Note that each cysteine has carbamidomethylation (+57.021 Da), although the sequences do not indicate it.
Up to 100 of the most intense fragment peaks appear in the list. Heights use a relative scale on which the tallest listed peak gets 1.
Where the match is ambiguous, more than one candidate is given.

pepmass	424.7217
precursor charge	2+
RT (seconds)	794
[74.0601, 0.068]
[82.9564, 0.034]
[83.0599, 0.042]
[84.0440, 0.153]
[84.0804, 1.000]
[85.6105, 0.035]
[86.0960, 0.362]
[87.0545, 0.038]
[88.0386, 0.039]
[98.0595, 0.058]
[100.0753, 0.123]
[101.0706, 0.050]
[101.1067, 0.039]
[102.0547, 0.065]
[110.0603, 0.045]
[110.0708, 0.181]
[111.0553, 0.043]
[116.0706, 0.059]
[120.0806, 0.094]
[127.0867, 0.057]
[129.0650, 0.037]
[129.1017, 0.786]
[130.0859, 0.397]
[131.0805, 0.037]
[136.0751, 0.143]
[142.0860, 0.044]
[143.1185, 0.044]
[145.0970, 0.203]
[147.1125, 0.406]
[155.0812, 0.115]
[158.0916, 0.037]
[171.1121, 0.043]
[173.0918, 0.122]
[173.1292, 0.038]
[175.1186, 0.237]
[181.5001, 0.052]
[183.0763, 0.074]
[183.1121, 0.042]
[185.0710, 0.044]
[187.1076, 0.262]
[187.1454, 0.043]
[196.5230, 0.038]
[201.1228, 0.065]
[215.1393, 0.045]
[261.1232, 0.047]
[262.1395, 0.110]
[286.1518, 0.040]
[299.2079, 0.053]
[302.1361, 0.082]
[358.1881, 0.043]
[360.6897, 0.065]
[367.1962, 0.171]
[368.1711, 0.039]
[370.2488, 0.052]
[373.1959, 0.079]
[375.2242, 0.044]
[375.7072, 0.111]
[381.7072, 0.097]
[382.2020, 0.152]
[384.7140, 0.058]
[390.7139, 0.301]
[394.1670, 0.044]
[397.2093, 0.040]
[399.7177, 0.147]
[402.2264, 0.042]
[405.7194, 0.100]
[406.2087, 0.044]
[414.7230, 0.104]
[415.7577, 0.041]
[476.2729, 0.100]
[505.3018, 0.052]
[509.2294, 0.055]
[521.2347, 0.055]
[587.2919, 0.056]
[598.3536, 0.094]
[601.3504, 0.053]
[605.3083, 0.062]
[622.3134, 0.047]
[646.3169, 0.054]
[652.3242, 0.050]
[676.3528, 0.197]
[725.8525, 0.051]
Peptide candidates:
1) ATAETLDK | 99%
Mods: none
Explained intensity: 49%
From protein: transketolase (KIW84_066448, A0A9D4WI64)
Position in protein: 62-69
Order not shown by the fragments: A1-T2
Annotation:
* 74.0601 = imm T
* 84.0440 = imm E-H2O
* 84.0804 = imm K-NH3
* 86.0960 = imm L/I
* 88.0386 = imm D
* 101.1067 = imm K
* 102.0547 = imm E
* 129.1017 = y1-H2O
* 130.0859 = y1-NH3
* 145.0970 = a2
* 147.1125 = y1
* 155.0812 = b2-H2O
* 173.0918 = b2
* 262.1395 = y2
* 302.1361 = internal TAE
* 375.2242 = y3
* 476.2729 = y4
* 587.2919 = b6
* 605.3083 = y5
* 676.3528 = y6

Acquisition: The material is from Lathyrus oleraceus. The sample: material: chloroplast membrane fraction; extract: sucrose gradient membrane fraction, in-gel tryptic digest. Protease for the digest: trypsin. Instrument | Orbitrap Eclipse.